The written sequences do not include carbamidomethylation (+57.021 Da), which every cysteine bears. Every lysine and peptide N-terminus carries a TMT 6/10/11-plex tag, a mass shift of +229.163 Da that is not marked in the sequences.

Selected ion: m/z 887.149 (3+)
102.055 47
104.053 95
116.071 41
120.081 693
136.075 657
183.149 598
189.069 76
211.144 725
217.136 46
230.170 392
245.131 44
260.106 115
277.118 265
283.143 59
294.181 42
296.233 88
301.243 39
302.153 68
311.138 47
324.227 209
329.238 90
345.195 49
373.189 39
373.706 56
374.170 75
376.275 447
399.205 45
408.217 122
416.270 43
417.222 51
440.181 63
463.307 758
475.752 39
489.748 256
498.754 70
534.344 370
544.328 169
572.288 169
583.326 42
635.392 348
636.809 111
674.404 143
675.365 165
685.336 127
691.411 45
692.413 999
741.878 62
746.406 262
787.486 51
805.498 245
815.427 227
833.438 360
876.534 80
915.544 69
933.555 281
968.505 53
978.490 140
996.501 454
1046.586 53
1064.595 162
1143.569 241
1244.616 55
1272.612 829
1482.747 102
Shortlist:
1. VSQMASYFEPLIMGAIGTASK (prob. 0.99)
Mods: only the fixed ones; Chemical formula: C114[13C]8H197N25[15N]2O34S2; Theoretical neutral mass: 2658.4167 Da; Backbone bonds with an ion: 19 of 20; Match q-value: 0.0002; Residues the ladder does not order: P10-L11
Peak labels:
102.055 47 Imm-E
104.053 95 Imm-M
116.071 41 none
120.081 693 Imm-F
136.075 657 Imm-Y
183.149 598 PL-CO internal
189.069 76 MG internal
211.144 725 PL internal
217.136 46 IM-CO internal
230.170 392 cleaved tag
245.131 44 IM internal
260.106 115 QM internal
277.118 265 FE internal
283.143 59 YF-CO internal
294.181 42 none
296.233 88 none
301.243 39 a1
302.153 68 IMG internal
311.138 47 YF internal
324.227 209 PLI internal
329.238 90 b1
345.195 49 none
373.189 39 IMGA internal
373.706 56 none
374.170 75 FEP internal
376.275 447 y1
399.205 45 none
408.217 122 none
416.270 43 b2
417.222 51 none
440.181 63 YFE internal
463.307 758 y2
475.752 39 none
489.748 256 none
498.754 70 none
534.344 370 y3
544.328 169 b3
572.288 169 none
583.326 42 PLIMGA internal
635.392 348 y4
636.809 111 none
674.404 143 y5-H2O
675.365 165 b4
685.336 127 none
691.411 45 none
692.413 999 y5
741.878 62 none
746.406 262 b5
787.486 51 y6-H2O
805.498 245 y6
815.427 227 b6-H2O
833.438 360 b6
876.534 80 y7
915.544 69 y8-H2O
933.555 281 y8
968.505 53 a7
978.490 140 b7-H2O
996.501 454 b7
1046.586 53 y9-H2O
1064.595 162 y9
1143.569 241 b8
1244.616 55 a9
1272.612 829 b9
1482.747 102 b11

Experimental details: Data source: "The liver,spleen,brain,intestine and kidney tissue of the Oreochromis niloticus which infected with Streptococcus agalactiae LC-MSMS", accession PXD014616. The sample under study is from Oreochromis niloticus niloticus. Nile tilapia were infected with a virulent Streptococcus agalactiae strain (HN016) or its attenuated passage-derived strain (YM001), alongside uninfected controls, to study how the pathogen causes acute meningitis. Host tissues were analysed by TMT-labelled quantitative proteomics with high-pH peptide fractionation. Experimental condition: fraction: 10. Proteolysis: trypsin. Recorded with HCD fragmentation (instrument: Q Exactive).